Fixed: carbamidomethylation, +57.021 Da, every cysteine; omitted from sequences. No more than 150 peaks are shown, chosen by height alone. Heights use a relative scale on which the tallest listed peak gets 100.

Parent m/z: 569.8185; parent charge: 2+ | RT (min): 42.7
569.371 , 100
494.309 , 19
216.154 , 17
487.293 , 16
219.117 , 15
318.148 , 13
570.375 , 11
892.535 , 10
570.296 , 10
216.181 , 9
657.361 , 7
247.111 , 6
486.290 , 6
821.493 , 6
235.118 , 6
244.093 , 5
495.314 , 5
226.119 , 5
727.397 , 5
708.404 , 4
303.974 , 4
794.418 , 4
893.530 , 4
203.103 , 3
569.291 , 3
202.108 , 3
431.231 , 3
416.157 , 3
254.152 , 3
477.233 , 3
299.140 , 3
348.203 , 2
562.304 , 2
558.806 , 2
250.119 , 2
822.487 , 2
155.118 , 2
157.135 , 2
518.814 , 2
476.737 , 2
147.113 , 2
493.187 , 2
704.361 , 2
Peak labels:
  147.113 y1
  219.117 a2
  235.118 internal PH
  247.111 b2
  254.152 b3-CH4SO
  318.148 b3
  348.203 internal PHI
  431.231 b4
  487.293 y9-H2O++
  494.309 y4
  495.314 y4 M+1
  708.404 y6
  821.493 y7
  892.535 y8
  893.530 y8 M+1
Likeliest peptide: M[Oxidation]VAIVDPHIK
P(correct): 0.99
Close rivals: none
Theoretical neutral mass: 1137.6216 Da | Error: +0.7 ppm | Matched intensity: 34% | Bonds covered: 5 of 9 | Source protein: Neutral alpha-glucosidase AB (ganabb, F1Q6Z9) | Location: 456-465 | Species: Danio rerio | Order taken from the database: M1-V2, V5-D6, P7-I9

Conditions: Source species: Danio rerio. Recorded for this sample: material: photoreceptor outer segments (retina); genotype: bbs1 knockout; time: adult, 5 months; extract: sucrose gradient enriched outer segments. Digestion was done with trypsin. Mass spectrometer Q Exactive HF, fragmentation HCD.